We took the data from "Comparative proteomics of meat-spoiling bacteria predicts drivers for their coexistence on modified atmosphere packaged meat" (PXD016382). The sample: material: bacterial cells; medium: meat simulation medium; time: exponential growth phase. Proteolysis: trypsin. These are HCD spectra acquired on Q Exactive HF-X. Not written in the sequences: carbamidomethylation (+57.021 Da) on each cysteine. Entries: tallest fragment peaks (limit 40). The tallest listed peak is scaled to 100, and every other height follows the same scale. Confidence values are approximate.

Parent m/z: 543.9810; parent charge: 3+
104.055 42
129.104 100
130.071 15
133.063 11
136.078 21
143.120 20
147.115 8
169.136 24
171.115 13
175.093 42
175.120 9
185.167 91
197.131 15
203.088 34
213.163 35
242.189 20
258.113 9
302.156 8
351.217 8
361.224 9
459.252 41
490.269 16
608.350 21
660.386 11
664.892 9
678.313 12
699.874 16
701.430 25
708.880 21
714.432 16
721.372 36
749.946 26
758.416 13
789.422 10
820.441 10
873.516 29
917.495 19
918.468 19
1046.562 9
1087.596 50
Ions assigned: 129.104: y1-H2O+ | 1087.596: y9+ | 175.093: a2+ | 104.055: M immonium | 203.088: b2+ | 749.946: y13++ | 608.350: y10++ | 714.432: y12++ | 664.892: y11++ | 147.115: y1+ | 302.156: b3+
First choice: MAVIKPEMDVIQKK
Confidence: 0.90
Modified residues: none | Formula: C72H128N18O20S2 | Calculated mass: 1628.8994 Da | Precursor error: +13.4 ppm | Cleavages seen: 6 of 13 | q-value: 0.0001 | Taxon: Carnobacterium divergens | Neutral mass: 1628.921 Da | Order taken from the database: P6-K13
Further peaks fit a co-eluting peptide: IVEQLKEEGIEVSR, 3+, precursor 543.64. Ions: 175.120: y1+ | 213.163: b2+ | 361.224: y3+ | 490.269: y4+ | 789.422: y7+ | 918.468: y8+ | 1046.562: y9+